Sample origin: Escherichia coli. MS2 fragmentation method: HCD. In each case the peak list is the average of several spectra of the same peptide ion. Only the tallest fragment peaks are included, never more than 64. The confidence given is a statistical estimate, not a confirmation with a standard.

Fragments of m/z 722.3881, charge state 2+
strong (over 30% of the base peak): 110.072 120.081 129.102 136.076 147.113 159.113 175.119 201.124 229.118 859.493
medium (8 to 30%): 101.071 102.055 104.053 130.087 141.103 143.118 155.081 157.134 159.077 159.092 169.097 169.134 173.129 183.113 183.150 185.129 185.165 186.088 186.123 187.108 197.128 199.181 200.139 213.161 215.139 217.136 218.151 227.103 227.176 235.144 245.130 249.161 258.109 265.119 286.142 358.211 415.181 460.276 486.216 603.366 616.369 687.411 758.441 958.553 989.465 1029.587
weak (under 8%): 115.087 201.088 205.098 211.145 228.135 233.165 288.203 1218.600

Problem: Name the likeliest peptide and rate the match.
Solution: DIADAVTAAGVE[+14.0157]VAK
Conf.: 99%

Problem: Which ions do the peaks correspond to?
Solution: {"129.102": "y1-18", "130.087": "y1-17", "147.113": "y1", "200.139": "y2-18", "201.124": "a2", "218.151": "y2", "228.135": "AGV internal", "229.118": "b2", "258.109": "ADA internal", "286.142": "DAV internal", "415.181": "b4", "460.276": "y4", "486.216": "b5", "616.369": "y6", "687.411": "y7", "758.441": "y8", "859.493": "y9", "958.553": "y10", "1029.587": "y11"}

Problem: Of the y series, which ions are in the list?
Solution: y1, y2, y4, y6, y7, y8, y9, y10 and y11.